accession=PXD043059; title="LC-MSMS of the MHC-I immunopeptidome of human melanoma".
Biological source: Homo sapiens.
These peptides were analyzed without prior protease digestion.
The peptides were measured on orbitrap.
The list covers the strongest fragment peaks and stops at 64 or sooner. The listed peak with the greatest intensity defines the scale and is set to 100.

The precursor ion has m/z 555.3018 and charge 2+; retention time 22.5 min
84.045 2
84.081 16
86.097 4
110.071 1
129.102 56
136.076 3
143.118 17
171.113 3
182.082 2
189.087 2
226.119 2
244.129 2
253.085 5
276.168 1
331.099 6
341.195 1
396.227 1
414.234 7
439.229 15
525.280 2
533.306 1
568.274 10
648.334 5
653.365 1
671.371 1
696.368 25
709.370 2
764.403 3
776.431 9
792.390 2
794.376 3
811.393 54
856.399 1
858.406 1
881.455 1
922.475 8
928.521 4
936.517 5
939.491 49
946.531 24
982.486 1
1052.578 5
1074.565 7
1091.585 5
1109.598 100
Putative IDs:
1) GLKDKETRY: near certain
Modifications: none
Elemental formula: C48H80N14O16
Theoretical neutral mass: 1108.5877 Da
Mass error: +1.2 ppm
Matched intensity: 70%
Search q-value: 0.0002
Species: Homo sapiens
Observed mass: 1108.589 Da
Order taken from the database: T7-R8
Fragment assignments:
ion	m/z
imm. E-H2O	84.045
imm. K-NH3	84.081
imm. L/I	86.097
imm. Y	136.076
a2	143.118
b2	171.113
y1	182.082
internal-KD	244.129
b4-H2O	396.227
b4	414.234
y3	439.229
y4	568.274
b6-H2O	653.365
b6	671.371
y5	696.368
y6-NH3	794.376
y6	811.393
y7-NH3	922.475
b8	928.521
y7	939.491
y8	1052.578
prec	1109.598